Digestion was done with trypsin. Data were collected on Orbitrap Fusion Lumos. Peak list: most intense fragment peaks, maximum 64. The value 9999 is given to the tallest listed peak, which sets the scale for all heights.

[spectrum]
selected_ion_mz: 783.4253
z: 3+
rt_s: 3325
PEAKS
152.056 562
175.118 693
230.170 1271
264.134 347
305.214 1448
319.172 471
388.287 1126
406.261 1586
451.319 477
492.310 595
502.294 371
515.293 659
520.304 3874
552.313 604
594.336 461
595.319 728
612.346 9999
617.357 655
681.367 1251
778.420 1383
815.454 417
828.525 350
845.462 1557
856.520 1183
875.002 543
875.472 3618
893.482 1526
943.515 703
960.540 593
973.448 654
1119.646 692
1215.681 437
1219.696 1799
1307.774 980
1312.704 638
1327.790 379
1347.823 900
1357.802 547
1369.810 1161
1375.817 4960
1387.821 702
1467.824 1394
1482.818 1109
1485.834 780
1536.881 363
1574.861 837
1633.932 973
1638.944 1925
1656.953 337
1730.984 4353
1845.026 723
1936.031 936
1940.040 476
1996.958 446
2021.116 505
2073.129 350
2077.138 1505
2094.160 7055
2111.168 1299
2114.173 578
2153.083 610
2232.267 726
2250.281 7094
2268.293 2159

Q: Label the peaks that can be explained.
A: 175.12 [y1], 319.17 [y3], 515.29 [y5], 612.35 [y6], 973.45 [y9], 406.26 [b1], 520.30 [b2], 617.36 [b3], 815.45 [b5], 943.52 [b6], 1375.82 [b7], 594.34 [y6-H2O], 595.32 [y6-NH3], 681.37 [y7-H3PO4], 778.42 [y8-H3PO4], 875.47 [y9-H3PO4], 1307.77 [y10-H3PO4], 1536.88 [y12-H3PO4], 1633.93 [y13-H3PO4], 1730.98 [y14-H3PO4], 1845.03 [y15-H3PO4], 502.29 [b2-H2O], 1357.80 [b7-H2O], 1638.94 [b10-H3PO4], 492.31 [a2], 1347.82 [a7], 856.52 [int PPTQK(+304.21)], 305.21 [whole tag]

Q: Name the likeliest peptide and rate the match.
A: (+304.21)-TNPPTQK(+304.21)PPS(+79.97)PPVSGR (99%)

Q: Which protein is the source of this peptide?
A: Abl interactor 1 (Abi1, Q8CBW3), residues 174 to 189 (shared; other genes: 1).